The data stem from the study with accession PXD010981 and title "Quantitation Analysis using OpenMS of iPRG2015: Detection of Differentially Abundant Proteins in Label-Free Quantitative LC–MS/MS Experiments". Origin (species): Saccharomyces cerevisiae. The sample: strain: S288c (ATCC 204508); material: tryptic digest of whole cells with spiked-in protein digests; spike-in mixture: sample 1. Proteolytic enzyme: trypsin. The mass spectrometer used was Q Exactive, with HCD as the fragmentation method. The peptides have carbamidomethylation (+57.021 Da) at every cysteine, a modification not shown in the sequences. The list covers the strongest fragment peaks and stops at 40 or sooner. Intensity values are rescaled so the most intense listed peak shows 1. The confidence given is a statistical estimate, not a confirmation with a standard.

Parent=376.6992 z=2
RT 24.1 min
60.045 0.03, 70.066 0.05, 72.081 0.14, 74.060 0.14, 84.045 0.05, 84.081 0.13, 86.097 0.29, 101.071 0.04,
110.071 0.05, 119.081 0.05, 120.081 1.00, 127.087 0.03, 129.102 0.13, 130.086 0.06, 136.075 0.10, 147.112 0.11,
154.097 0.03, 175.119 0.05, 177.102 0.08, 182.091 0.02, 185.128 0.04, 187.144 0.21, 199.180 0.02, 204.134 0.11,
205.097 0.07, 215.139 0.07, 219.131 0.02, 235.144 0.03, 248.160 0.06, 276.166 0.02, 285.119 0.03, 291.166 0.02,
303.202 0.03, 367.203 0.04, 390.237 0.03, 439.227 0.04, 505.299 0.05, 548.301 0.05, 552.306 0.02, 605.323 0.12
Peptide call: FGGTSVGK (confident, 99%)
Theoretical neutral mass: 751.3865 Da
Precursor error: -3.5 ppm
Cleavages seen: 6 of 7
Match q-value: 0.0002
From protein: Aspartokinase (HOM3, P10869)
Position in protein: 19-26
Species: Saccharomyces cerevisiae
Neutral mass: 751.384 Da
Order not shown by the fragments: G3-T4
Labelled peaks: imm(S) (60.045), imm(V) (72.081), imm(T) (74.060), imm(K-NH3) (84.081), imm(F) (120.081), y1-H2O (129.102), y1-NH3 (130.086), y1 (147.112), a2 (177.102), y2 (204.134), b2 (205.097), y3 (303.202), y4 (390.237), y6 (548.301), y7 (605.323)